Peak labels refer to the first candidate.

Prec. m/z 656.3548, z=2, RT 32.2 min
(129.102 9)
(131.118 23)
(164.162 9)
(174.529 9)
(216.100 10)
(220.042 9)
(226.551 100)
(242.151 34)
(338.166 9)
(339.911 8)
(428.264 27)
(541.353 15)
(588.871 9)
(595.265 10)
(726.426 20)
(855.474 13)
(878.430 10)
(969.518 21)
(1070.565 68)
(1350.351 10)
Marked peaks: 428.26 -> y4; 541.35 -> y5; 726.43 -> y7; 855.47 -> y8; 969.52 -> y9; 1070.57 -> y10; 242.15 -> b2; 216.10 -> int(TN)
Best match: LQTNENALGPVR (confident, 99%)
Precursor error: +0.6 ppm
Intensity explained: 50%
Backbone bonds with an ion: 6 of 11
Protein match: Pre-mRNA-splicing factor CEF1 (FOMPIDRAFT_1160973, S8FK14)
Residues: 765-776

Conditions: Taxon: Fomitopsis pinicola. Peptides were produced with trypsin as the protease. Spectrometer: Orbitrap Exploris 480.